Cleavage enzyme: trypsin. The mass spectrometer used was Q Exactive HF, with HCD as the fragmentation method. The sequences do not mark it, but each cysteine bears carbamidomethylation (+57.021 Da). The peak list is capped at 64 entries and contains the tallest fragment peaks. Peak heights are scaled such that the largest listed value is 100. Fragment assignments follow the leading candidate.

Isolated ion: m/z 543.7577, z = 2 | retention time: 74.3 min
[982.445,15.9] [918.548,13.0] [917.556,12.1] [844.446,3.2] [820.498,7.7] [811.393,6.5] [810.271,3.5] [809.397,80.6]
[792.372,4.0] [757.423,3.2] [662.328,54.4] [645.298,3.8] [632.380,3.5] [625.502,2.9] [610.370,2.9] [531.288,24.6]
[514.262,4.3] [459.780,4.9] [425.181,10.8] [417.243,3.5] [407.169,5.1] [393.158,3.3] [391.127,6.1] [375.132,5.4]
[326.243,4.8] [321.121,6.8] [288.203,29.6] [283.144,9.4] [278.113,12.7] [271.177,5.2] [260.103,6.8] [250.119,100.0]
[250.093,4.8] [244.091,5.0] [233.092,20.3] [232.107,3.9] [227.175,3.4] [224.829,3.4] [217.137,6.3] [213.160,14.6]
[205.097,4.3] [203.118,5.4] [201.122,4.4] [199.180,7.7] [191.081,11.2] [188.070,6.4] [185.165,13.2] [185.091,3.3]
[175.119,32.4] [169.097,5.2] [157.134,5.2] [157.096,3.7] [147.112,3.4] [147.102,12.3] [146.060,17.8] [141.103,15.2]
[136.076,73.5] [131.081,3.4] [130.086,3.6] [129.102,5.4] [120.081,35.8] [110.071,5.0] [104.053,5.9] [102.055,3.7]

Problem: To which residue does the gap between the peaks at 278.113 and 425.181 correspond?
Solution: Observed 147.068, residue mass 147.068, matched to phenylalanine (F).

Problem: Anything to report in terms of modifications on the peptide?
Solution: None.

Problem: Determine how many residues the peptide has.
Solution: Peptide length = 8 residues.

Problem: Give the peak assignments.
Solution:
- y(1), 175.119
- y(2), 288.203
- y(3), 417.243
- y(4), 531.288
- y(5), 662.328
- y(6), 809.397
- b(2), 278.113
- b(3), 425.181
- y(2)-NH3, 271.177
- y(4)-NH3, 514.262
- y(5)-NH3, 645.298
- y(6)-NH3, 792.372
- b(2)-H2O, 260.103
- b(3)-H2O, 407.169
- a(2), 250.119
- internal NE, 244.091
- internal MNE, 375.132
- internal FMN, 393.158
- imm. E, 102.055
- imm. M, 104.053
- imm. F, 120.081
- imm. Y, 136.076

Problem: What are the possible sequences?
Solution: NYFMNELR [firm]

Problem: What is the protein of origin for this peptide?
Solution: Intraflagellar transport protein 74 (IFT74, Q6RCE1), residues 137 to 144.